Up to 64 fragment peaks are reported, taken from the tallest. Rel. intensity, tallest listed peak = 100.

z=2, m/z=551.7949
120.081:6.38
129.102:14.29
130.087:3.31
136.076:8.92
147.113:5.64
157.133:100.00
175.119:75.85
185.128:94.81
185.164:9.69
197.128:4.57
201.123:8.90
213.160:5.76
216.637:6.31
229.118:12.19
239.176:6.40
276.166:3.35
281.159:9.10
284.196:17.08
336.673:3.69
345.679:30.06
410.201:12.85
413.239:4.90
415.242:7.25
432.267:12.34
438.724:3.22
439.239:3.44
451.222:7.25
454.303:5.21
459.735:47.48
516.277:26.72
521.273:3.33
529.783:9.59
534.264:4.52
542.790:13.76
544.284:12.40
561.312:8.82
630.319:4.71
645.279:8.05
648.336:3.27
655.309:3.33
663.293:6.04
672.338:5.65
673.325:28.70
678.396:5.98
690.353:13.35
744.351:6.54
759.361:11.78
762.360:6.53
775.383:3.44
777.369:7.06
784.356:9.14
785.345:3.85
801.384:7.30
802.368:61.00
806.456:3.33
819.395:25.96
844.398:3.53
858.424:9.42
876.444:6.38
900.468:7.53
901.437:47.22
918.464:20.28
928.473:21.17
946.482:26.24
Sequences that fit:
- ALVEEETRR (0.99)
Modifications: none | Chemical formula: C45H79N15O17 | Calculated mass: 1101.5778 Da | Precursor error: -2.3 ppm | Matched intensity: 77% | Backbone bonds with an ion: 7 of 8 | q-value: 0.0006 | Source protein: Pre-mRNA-splicing factor SPF27 (BCAS2, O75934) | Protein positions: 34-42 | Taxon: Homo sapiens | Order not fixed by the main ion series: T7-R8
Peak identities:
175.119 → y(1)
432.267 → y(3)
561.312 → y(4)
281.159 → y(4) 2+
690.353 → y(5)
345.679 → y(5) 2+
819.395 → y(6)
410.201 → y(6) 2+
918.464 → y(7)
459.735 → y(7) 2+
516.277 → y(8) 2+
185.128 → b(2)
284.196 → b(3)
413.239 → b(4)
928.473 → b(8)
415.242 → y(3)-NH3
544.284 → y(4)-NH3
672.338 → y(5)-H2O
673.325 → y(5)-NH3
336.673 → y(5)-H2O 2+
801.384 → y(6)-H2O
802.368 → y(6)-NH3
901.437 → y(7)-NH3
451.222 → y(7)-NH3 2+
157.133 → a(2)
542.790 → parent-H2O 2+
185.164 → LV-CO internal
201.123 → VE-CO internal
213.160 → LV internal
229.118 → VE internal

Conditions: The analysed material came from Homo sapiens. Digestion: trypsin. Fragmentation by HCD; spectra measured on Orbitrap Exploris 480.